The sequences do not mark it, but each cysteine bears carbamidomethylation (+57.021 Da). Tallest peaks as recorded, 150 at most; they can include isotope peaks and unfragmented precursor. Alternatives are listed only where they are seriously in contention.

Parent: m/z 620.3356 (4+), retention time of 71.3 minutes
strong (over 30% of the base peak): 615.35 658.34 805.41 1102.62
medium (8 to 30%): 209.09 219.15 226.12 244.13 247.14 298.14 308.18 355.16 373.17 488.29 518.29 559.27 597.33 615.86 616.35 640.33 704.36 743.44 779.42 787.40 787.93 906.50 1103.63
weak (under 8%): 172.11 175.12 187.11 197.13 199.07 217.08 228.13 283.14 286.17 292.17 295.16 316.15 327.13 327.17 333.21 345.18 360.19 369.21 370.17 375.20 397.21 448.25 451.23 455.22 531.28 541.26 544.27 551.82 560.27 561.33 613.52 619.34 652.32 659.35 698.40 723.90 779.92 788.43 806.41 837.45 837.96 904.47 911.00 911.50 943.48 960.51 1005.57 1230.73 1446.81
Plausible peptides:
1) N(+0.98)KESVVFVQTDKPVYKPGQSVK [0.99]
Mods: deamidation on N1
Monoisotopic mass: 2477.3166 Da
Precursor mass error: -1.3 ppm
Matched intensity: 87%
Bonds covered: 15 of 21
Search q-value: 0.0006
Neutral mass: 2477.313 Da
Explained peaks:
- 333.21: y3
- 518.29: y5
- 615.35: y6
- 308.18: y6^2
- 743.44: y7
- 906.50: y8
- 1005.57: y9
- 1102.62: y10
- 551.82: y10^2
- 1230.73: y11
- 615.86: y11^2
- 1446.81: y13
- 723.90: y13^2
- 787.93: y14^2
- 837.45: y15^2
- 911.00: y16^2
- 244.13: b2
- 373.17: b3
- 559.27: b5
- 658.34: b6
- 805.41: b7
- 904.47: b8
- 597.33: y6-18
- 779.42: y14-17^2
- 226.12: b2-18
- 355.16: b3-18
- 541.26: b5-18
- 640.33: b6-18
- 787.40: b7-18
- 345.18: a3
- 531.28: a5
- 187.11: SV internal
- 197.13: PV internal
- 199.07: ES-18 internal
- 217.08: ES internal
- 219.15: VF-28 internal
- 228.13: VQ internal
- 247.14: VF internal
- 283.14: PGQ internal
- 286.17: SVV internal
- 292.17: YK internal
- 298.14: ESV-18 internal
- 316.15: ESV internal
- 360.19: PVY internal
- 370.17: PGQS internal
- 375.20: FVQ internal
- 488.29: KPVY internal
- 560.27: b5 iso1
- 616.35: y6 iso1
- 659.35: b6 iso1
- 779.92: y14-17^2 iso1
- 788.43: y14^2 iso1
- 806.41: b7 iso1
- 911.50: y16^2 iso1
- 1103.63: y10 iso1

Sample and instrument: Protein cleavage by trypsin. These spectra were measured on Q Exactive Plus.